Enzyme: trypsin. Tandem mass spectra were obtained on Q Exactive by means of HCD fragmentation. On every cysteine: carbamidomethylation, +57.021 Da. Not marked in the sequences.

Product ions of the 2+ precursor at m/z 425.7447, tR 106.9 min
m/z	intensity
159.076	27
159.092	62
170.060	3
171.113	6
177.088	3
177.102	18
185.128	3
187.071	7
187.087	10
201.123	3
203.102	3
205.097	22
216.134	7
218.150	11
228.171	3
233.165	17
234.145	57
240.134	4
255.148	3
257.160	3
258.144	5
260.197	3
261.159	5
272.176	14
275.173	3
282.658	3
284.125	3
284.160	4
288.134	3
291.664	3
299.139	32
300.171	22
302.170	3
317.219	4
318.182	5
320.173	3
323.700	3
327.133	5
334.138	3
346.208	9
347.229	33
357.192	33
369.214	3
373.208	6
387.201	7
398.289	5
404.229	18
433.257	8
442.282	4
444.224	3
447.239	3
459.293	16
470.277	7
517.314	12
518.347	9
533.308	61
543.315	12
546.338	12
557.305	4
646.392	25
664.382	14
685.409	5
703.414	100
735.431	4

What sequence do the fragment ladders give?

The precursor ion (m/z 425.7447, charge 2+) has a neutral mass of 849.475 Da.

Series: y; read from: C-terminus; start: water plus a proton (19.018):
y2 234.145: +215.127 = a gap that may be K + S (this step gives no order)
y3 347.229: +113.084 = L/I
y4 533.308: +186.079 = W
y5 646.392: +113.084 = L/I
y6 703.414: +57.022 = G
Gap from the last y ion to MH+: 147.07 = F

Here is the b series, read from the N-terminus and starting from a proton (1.007):
b2 205.097: +204.090 = a gap that may be F + G (this step gives no order)
b3 318.182: +113.085 = L/I

These steps get as far as FGLWL{215.127}, leaving the gaps open. Each L may be isoleucine.

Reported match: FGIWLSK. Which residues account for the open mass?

215.127 = SK (calculated 215.127)
Calculated mass 849.475 Da; observed 849.475 Da.

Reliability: 0.98
What each peak is: y6 at 703.414; imm W at 159.092; y4 at 533.308; y2 at 234.145; int GIW at 357.192; y3 at 347.229; y5 at 646.392; b3-H2O at 300.171; b2 at 205.097; a2 at 177.102; b2-H2O at 187.087; int GIWL at 470.277; y2-H2O at 216.134; int WLS at 387.201; int GI at 171.113; b3 at 318.182; y6-H2O at 685.409; y5(2+) at 323.700; int LS at 201.123